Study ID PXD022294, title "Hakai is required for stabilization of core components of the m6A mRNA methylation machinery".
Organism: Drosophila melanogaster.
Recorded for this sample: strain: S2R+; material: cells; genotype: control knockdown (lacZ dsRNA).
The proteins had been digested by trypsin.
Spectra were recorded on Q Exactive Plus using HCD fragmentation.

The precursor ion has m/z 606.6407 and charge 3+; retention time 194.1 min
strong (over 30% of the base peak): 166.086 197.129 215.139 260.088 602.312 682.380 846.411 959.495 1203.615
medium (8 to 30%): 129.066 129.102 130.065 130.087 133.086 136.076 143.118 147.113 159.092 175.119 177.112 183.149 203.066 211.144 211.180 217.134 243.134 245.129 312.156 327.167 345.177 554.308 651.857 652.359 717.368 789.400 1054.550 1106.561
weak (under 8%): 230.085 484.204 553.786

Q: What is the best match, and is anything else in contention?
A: EISDGLPFLEYELHR
Confidence in the match: high

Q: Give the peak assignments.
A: y9²⁺ at 602.312 | a2 at 215.139 | y9 at 1203.615 | int. SDG at 260.088 | y7 at 959.495 | y6 at 846.411 | y5 at 717.368 | int. PF-CO at 217.134 | int. PF at 245.129 | y1 at 175.119 | imm Y at 136.076 | int. LP-CO at 183.149 | int. LP at 211.144 | int. SD at 203.066 | y8 at 1106.561 | b2 at 243.134 | y4 at 554.308 | b3-H2O at 312.156 | y8²⁺ at 553.786 | b5-H2O at 484.204